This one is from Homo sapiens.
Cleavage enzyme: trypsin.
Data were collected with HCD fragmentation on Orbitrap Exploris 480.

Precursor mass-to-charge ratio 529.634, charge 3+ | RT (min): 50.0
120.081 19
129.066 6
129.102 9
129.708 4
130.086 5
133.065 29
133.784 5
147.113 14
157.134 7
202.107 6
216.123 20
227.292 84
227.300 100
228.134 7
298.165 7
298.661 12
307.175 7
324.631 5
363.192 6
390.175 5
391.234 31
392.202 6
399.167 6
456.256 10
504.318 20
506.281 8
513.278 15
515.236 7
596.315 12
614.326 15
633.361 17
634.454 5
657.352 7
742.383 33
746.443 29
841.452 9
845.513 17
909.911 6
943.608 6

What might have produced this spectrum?
1. RVAEGTQVLELPFK (almost certain, 99%)

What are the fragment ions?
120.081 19 b2-NH3++
129.066 6 ?
129.102 9 y1-H2O
129.708 4 ?
130.086 5 y1-NH3
133.065 29 ?
133.784 5 ?
147.113 14 y1
157.134 7 ?
202.107 6 ?
216.123 20 ?
227.292 84 ?
227.300 100 ?
228.134 7 internal QV
298.165 7 ?
298.661 12 b6-H2O++
307.175 7 ?
324.631 5 ?
363.192 6 ?
390.175 5 ?
391.234 31 y3
392.202 6 ?
399.167 6 ?
456.256 10 b4
504.318 20 y4
506.281 8 ?
513.278 15 b5
515.236 7 ?
596.315 12 b6-H2O
614.326 15 b6
633.361 17 y5
634.454 5 ?
657.352 7 ?
742.383 33 b7
746.443 29 y6
841.452 9 b8
845.513 17 y7
909.911 6 ?
943.608 6 ?

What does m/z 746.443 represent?
The peak at m/z 746.443 belongs to y6, i.e. the last 6 residues (LELPFK), charge 1+.

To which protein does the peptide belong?
Antithrombin-III (SERPINC1, P01008), residues 294 to 307.

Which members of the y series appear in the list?
y1, y3, y4, y5, y6 and y7.

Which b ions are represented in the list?
b4, b5, b6, b7 and b8.